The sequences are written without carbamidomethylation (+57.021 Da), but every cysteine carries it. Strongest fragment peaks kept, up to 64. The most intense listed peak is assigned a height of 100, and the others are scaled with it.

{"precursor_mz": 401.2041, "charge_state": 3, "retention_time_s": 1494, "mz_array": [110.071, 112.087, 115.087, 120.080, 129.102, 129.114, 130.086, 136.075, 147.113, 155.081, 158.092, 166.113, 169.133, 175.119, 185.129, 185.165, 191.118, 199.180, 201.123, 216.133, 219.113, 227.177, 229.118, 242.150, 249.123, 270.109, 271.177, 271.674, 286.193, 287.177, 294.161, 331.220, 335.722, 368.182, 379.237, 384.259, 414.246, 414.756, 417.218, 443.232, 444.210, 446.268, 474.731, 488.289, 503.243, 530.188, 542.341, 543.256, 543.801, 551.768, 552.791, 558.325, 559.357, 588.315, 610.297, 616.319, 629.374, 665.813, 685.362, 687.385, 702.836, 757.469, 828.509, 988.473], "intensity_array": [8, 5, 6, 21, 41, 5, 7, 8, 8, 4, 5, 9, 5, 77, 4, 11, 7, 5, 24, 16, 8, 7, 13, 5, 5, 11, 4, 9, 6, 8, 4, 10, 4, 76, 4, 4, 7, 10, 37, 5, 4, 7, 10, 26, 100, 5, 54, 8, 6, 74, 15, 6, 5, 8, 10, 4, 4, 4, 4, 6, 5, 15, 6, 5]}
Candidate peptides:
1. VPGDMEIERR | 0.99
Calculated mass: 1200.5921 Da
Error: -1.4 ppm
Explained intensity: 50%
Species: Mus musculus
Labelled peaks:
503.24,y8++
175.12,y1
368.18,y9+++
551.77,y9++
417.22,y6++
270.11,internal PGD
331.22,y2
474.73,y7++
166.11,y2++
543.26,y9-NH3++
287.18,y4++
158.09,y1-NH3
129.11,immonium R
443.23,y3-NH3
530.19,internal PGDME
112.09,immonium R-NH3
169.13,a2
685.36,y5-NH3

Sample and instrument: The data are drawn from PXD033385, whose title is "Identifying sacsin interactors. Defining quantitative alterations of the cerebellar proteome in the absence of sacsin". The study covers Homo sapiens and Mus musculus. Mouse cerebellum lysed in 8 M urea, in-solution trypsin digestion, label-free nLC-ESI-MS/MS on Orbitrap Exploris 480; sacsin immunoprecipitation eluates from differentiated SH-SY5Y cells analysed on Q Exactive HF. Protein cleavage by trypsin. Precursor fragmentation: HCD.